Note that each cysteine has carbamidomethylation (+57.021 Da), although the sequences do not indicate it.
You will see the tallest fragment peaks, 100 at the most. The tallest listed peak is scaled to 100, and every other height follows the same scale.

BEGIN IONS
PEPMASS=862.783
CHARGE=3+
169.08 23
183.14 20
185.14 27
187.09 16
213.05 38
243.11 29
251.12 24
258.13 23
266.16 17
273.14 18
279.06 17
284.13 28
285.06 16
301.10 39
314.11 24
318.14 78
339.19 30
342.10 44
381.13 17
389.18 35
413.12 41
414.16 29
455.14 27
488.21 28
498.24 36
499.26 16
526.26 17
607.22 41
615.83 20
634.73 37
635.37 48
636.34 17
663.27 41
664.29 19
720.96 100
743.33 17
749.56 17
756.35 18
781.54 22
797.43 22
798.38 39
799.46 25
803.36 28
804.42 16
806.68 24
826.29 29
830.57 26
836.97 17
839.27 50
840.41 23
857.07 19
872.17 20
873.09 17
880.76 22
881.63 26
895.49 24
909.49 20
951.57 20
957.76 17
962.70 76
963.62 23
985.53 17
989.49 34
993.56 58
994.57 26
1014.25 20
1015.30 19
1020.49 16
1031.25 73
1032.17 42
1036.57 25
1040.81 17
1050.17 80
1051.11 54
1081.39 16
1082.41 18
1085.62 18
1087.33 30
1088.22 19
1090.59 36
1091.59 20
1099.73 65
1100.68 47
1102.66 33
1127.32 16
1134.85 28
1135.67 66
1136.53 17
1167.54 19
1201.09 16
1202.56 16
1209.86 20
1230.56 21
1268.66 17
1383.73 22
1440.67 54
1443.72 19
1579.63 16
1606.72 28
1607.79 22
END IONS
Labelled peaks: 318.14 (y2) | 389.18 (y3) | 488.21 (y4) | 797.43 (y7) | 963.62 (y8) | 1020.49 (y9) | 1167.54 (y10) | 1268.66 (y11) | 635.37 (y11++) | 1383.73 (y12) | 830.57 (y14++) | 962.70 (y16++) | 1031.25 (y17++) | 1087.33 (y18++) | 1209.86 (y20++) | 839.27 (y21+++) | 169.08 (b2) | 284.13 (b3) | 413.12 (b4) | 526.26 (b5) | 663.27 (b6) | 826.29 (b7) | 895.49 (b15++) | 993.56 (b17++) | 1050.17 (b18++) | 1099.73 (b19++) | 266.16 (b3-H2O) | 803.36 (b14-H2O++) | 498.24 (a5) | 798.38 (a7) | 301.10 (y2-NH3 or y5++) | 1090.59 (b9 or b19-H2O++) | 857.07 (prec-H2O+++) | 664.29 (b6 isotope)
Proposed peptide: APDELHYTYLDTFGR(+10.01)PVIVAYK(+8.01)
Reliability: 99%
Alternatives: none close
Modifications: a heavy SILAC label on R15 and a heavy SILAC label on K22; Elemental formula: C109[13C]12H178N22[15N]6O34; Calculated mass: 2585.3285 Da; Backbone bonds with an ion: 18 of 21; From protein: Dolichyl-diphosphooligosaccharide--protein glycosyltransferase subunit 1 (RPN1, P04843); Measured neutral mass: 2585.327 Da; Residues whose order the peaks leave open: Y9-L10, P16-V17, Y21-K22

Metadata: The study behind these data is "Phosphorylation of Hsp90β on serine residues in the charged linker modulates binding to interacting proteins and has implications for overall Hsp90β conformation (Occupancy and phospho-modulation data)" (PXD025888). Species of origin: Homo sapiens. Measured on Orbitrap Fusion. MS2 resolution: low (0.5 m/z tolerance).